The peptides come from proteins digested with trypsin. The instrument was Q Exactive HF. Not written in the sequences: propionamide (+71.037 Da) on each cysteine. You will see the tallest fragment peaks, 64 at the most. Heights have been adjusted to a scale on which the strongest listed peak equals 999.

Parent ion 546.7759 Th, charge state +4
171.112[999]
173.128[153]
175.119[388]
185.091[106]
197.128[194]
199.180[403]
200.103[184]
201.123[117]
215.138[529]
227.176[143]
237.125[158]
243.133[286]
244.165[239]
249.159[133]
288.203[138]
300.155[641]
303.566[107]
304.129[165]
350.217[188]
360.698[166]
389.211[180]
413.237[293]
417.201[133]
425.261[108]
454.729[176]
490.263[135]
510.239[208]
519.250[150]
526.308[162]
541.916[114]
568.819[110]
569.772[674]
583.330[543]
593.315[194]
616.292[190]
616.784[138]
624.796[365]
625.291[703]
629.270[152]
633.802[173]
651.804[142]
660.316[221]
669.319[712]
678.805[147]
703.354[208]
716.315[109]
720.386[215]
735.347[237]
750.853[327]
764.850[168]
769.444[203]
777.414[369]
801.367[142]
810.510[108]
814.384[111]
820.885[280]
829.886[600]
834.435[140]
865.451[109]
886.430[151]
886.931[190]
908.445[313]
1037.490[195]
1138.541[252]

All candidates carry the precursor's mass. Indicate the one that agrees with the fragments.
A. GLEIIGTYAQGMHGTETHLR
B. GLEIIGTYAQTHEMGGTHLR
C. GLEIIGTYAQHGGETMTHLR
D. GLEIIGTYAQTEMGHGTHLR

Candidate D, GLEIIGTYAQTEMGHGTHLR. The number of matched b and y ions is 15 for A, 18 for B, 15 for C and 23 for D.

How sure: 99%
Peak labels: 171.112 = b2, 175.119 = y1, 199.180 = int. II-28, 200.103 = int. AQ, 215.138 = int. LE-28, 227.176 = int. II, 243.133 = int. LE, 288.203 = y2, 300.155 = b3, 360.698 = y6^2, 389.211 = y7^2, 413.237 = b4, 425.261 = y3, 454.729 = y8^2, 510.239 = y9-18^2, 519.250 = y9^2, 526.308 = y4, 569.772 = y10^2, 583.330 = y5, 624.796 = y11-18^2, 625.291 = y11-17^2, 633.802 = y11^2, 660.316 = y12-18^2, 669.319 = y12^2, 720.386 = y6, 750.853 = y13^2, 777.414 = y7, 820.885 = b16-18^2, 829.886 = b16^2, 886.430 = y16^2, 886.931 = y16^2 13C, 908.445 = y8, 1037.490 = y9, 1138.541 = y10